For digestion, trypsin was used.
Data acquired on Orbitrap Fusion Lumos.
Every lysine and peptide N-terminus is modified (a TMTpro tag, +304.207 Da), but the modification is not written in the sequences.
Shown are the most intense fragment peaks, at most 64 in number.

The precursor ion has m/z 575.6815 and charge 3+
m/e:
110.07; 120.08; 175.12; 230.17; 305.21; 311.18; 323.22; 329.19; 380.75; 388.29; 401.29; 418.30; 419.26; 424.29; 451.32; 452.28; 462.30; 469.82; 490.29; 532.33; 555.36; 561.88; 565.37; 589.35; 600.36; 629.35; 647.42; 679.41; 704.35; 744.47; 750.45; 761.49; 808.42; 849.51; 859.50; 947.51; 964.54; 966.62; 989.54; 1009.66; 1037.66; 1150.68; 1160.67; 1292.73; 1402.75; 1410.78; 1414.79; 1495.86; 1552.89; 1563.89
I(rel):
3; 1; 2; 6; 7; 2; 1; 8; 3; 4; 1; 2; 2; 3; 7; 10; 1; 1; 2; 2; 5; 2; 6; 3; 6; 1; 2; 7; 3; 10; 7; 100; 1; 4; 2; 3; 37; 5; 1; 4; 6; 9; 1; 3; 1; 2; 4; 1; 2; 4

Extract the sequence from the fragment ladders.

The precursor ion at m/z 575.6815 carries charge 3+, so its neutral mass is 1724.023 Da.

The y series goes from the C-terminus, and its starting value is water plus a proton (19.018):
y1 451.32: +432.30 = K(+304.21)
y 761.49: +310.17 = a gap of unknown composition
y 1160.67: +399.18 = a gap of unknown composition
Step from the last y ion to MH+: 564.36 = a mass that would fit F + L/I, after taking off the terminal +304.21

Starting from a proton (1.007), the b series reads from the N-terminus:
b1 452.28: +451.27 = F with the terminal +304.21
b2 565.37: +113.09 = L/I
b3 679.41: +114.04 = N
b4 750.45: +71.04 = A
b5 849.51: +99.06 = V
b6 964.54: +115.03 = D

The steps fix FLNAVD[310.17 Da]K, where a mass stands for residues that they leave open. Leu and Ile weigh the same, so both are written L.

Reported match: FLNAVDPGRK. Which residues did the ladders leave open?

PGR weighs 310.175, for the gap of 310.17.
Its calculated mass is 1724.023 Da, and the precursor gives 1724.023.

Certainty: 99%
Ions assigned:
y4 761.49
b6 964.54
b1 452.28
y4-NH3 744.47
whole tag 305.21
b3 679.41
y1 451.32
b4 750.45
b2 565.37
b5 849.51
a1 424.29
b6-NH3 947.51
internal-PGR 311.18
y3-NH3 647.42
y5-NH3 859.50
y8 1160.67
immonium F 120.08
b9-NH3(2+) 629.35